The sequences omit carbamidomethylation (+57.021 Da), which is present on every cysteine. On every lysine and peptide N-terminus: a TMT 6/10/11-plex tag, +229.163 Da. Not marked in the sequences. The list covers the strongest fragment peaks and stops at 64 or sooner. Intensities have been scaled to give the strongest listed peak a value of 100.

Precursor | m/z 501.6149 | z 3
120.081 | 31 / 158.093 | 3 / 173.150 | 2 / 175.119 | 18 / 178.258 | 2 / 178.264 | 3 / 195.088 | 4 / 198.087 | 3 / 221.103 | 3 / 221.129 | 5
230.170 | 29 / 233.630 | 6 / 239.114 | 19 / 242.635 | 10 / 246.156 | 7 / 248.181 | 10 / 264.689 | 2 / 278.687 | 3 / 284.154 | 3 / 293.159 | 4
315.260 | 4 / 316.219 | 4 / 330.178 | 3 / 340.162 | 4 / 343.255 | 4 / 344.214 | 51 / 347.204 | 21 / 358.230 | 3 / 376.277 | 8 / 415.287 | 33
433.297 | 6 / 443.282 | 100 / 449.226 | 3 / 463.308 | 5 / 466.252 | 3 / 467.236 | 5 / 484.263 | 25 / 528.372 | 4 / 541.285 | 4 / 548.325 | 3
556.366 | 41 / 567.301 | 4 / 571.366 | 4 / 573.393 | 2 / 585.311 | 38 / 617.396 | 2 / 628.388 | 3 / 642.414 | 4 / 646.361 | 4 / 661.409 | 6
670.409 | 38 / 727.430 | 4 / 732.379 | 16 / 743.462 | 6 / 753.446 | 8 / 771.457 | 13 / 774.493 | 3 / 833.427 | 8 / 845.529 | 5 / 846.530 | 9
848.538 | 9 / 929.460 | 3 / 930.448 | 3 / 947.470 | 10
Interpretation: NVINTFTHTAR
Conf.: secure
Chemical formula: C63[13C]4H108N19[15N]O19
Monoisotopic mass: 1501.8204 Da
Precursor error: +1.6 ppm
Cleavages seen: 10 of 10
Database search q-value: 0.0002
From protein: NADPH:adrenodoxin oxidoreductase, mitochondrial (Fdxr, A0A8C2LAK7)
Location: 93-103
Organism: Cricetulus griseus
Neutral mass: 1501.823 Da
Residues the ladder does not order: none
Peak assignments:
imm F 120.081
y1-NH3+ 158.093
y1+ 175.119
internal TH-H2O 221.103
whole tag 230.170
y4-H2O++ 233.630
internal TH 239.114
y4++ 242.635
y2+ 246.156
y5-H2O++ 284.154
y5++ 293.159
a1+ 316.219
y3-NH3+ 330.178
internal THT 340.162
b1+ 344.214
y3+ 347.204
a2+ 415.287
b2+ 443.282
y4-H2O+ 466.252
y4-NH3+ 467.236
y4+ 484.263
a3+ 528.372
b3+ 556.366
y5-H2O+ 567.301
y5+ 585.311
a4+ 642.414
b4+ 670.409
y6+ 732.379
a5+ 743.462
b5-H2O+ 753.446
b5+ 771.457
y7+ 833.427
y8-H2O+ 929.460
y8-NH3+ 930.448
y8+ 947.470

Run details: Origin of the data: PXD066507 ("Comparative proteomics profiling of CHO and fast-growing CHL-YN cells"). Species sampled: Cricetulus griseus. RIPA lysis, DTT/iodoacetamide, SP3 cleanup, on-bead trypsin digestion, TMT10plex labelling, pooling, basic reversed-phase fractionation into 24 fractions; nanoLC C18 90 min gradient, Orbitrap Fusion Lumos, data-dependent top-15 HCD MS2. The protease here was trypsin. Mass spectrometer: Orbitrap Fusion Lumos. Fragmentation method: HCD.